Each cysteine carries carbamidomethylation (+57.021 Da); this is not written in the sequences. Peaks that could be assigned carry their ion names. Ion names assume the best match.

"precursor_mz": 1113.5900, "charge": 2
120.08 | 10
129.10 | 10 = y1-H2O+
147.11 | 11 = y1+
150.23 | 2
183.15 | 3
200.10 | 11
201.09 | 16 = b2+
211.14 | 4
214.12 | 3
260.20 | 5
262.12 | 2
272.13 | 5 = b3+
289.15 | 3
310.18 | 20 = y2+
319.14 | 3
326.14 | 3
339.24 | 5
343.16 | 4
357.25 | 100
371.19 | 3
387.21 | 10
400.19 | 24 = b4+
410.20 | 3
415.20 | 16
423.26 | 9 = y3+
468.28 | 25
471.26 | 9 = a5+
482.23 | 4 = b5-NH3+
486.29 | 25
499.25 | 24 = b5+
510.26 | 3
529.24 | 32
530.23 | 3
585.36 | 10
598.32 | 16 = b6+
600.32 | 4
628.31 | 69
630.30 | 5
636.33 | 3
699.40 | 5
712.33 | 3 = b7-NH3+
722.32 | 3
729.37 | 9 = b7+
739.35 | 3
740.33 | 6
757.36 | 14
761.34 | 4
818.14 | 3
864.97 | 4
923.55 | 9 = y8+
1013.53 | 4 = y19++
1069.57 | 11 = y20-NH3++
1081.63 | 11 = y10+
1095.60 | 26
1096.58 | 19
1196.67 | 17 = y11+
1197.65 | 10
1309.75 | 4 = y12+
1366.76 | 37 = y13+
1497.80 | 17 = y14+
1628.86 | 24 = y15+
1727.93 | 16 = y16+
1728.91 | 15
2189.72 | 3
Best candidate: AEAQVVMMGLDSAGKTTLLYK
Certainty: fairly high
Not ruled out: n/a
PTMs: none | Chemical formula: C97H164N24O31S2 | Mass error: +9.8 ppm | Matched intensity: 39% | Cleavages seen: 14 of 20 | Protein: ADP-ribosylation factor-like protein 11 (ARL11, Q969Q4) | Taxon: Homo sapiens | Neutral mass: 2225.165 Da | Order not fixed by the main ion series: A1-E2, S12-A13, G14-L18

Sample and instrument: The origin of the sample is Homo sapiens. The digesting enzyme was trypsin. Fragmentation technique: HCD.